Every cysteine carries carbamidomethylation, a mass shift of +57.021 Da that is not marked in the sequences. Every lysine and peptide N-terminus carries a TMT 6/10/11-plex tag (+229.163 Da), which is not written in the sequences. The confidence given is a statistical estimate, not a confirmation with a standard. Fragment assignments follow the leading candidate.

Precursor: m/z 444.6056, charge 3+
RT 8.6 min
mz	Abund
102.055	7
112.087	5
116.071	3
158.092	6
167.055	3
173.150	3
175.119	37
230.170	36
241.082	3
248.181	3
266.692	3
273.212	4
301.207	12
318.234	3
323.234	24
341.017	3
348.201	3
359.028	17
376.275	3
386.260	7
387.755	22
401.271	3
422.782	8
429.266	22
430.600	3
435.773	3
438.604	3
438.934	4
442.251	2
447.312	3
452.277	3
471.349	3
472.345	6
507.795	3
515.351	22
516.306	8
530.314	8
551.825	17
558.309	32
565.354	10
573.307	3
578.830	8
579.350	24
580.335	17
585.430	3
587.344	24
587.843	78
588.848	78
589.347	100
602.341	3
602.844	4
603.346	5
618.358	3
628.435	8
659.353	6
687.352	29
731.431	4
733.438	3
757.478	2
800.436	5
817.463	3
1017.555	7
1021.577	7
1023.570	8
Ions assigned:
175.119,y1 +R
266.692,y2++ +K
323.234,y3++ +I
387.755,y4++ +E
452.277,y5++ +E
516.306,y6++ +Q
301.207,b1 +A
429.266,b2 +Q
558.309,b3 +E
687.352,b4 +E
800.436,b5 +I
579.350,b6++ +K
158.092,y1-NH3
515.351,y2-NH3
628.435,y3-NH3
757.478,y4-NH3
507.795,y6-NH3++
273.212,a1
401.271,a2
530.314,a3
659.353,a4
438.604,precursor-H2O+++
438.934,precursor-NH3+++
102.055,Imm-E
112.087,Imm-R-NH3
230.170,whole tag
Possible peptides:
- AQEEIKR (confidence 0.99)
PTMs: only the fixed ones; Monoisotopic mass: 1330.7974 Da; Intensity explained: 42%; Cleavages seen: 6 of 6; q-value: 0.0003; Species: Chaetomium thermophilum; Measured neutral mass: 1330.795 Da

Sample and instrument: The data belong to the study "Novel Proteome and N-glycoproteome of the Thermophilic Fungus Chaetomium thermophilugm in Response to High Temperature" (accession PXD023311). The sample was obtained from Thermochaetoides thermophila. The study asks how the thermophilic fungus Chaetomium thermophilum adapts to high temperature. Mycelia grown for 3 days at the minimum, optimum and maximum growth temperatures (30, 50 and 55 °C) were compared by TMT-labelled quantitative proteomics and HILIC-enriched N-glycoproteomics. Enzyme: trypsin. Acquisition: HCD on Q Exactive Plus.